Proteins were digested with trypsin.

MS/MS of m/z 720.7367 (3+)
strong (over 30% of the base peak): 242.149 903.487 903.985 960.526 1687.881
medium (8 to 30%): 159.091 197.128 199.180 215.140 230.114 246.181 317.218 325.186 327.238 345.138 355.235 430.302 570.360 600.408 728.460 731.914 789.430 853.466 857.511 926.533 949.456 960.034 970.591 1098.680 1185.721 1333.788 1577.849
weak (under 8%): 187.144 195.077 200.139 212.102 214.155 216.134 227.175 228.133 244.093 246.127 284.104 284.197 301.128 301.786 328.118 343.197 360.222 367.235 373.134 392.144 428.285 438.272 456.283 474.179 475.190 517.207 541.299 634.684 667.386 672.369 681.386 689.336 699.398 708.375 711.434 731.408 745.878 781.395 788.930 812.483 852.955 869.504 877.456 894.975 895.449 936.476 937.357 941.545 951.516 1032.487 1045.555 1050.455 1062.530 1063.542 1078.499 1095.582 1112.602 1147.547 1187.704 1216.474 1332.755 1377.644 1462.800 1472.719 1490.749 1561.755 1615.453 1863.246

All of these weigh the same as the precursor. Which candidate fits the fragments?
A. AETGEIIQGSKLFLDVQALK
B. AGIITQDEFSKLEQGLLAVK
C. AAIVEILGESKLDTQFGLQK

Answer: B

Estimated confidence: secure, 99%
Identified fragments: y2 +VK (246.181), y3 +A (317.218), y4 +L (430.302), y6 +GL (600.408), y7 +Q (728.460), y8 +E (857.511), y9 +L (970.591), y10 +K (1098.680), y11 +S (1185.721), y13++ +EF (731.408), y14++ +D (788.930), y15++ +Q (852.955), y16++ +T (903.487), y17++ +I (960.034), b3 +AGI (242.149), b4 +I (355.235), b5 +T (456.283), b10 (1062.530), y7-NH3 (711.434), y15-NH3 (1687.881), y16-NH3++ (894.975), y17-NH3++ (951.516), b5-H2O (438.272), a3 (214.155), a4 (327.238), a5 (428.285), internal-IT-CO (187.144), internal-IT-H2O (197.128), internal-II-CO (199.180), internal-TQ-H2O (212.102), internal-IT (215.140), internal-SK (216.134), internal-II (227.175), internal-TQ (230.114), internal-QD (244.093), internal-GII (284.197), internal-ITQ-H2O (325.186), internal-ITQ (343.197), internal-TQD (345.138), internal-QDE (373.134), internal-DEF (392.144), internal-TQDE (474.179), b10 iso1 (1063.542)
Probably mixed in: C(+57.02)INEYAEGIWNIEPLNVK (3+, m/z 721.36): y3 (360.222), b4 (517.207), y5 (570.360), y6 (699.398), y7 (812.483), y8 (926.533), b9 (1050.455), y9 (1112.602)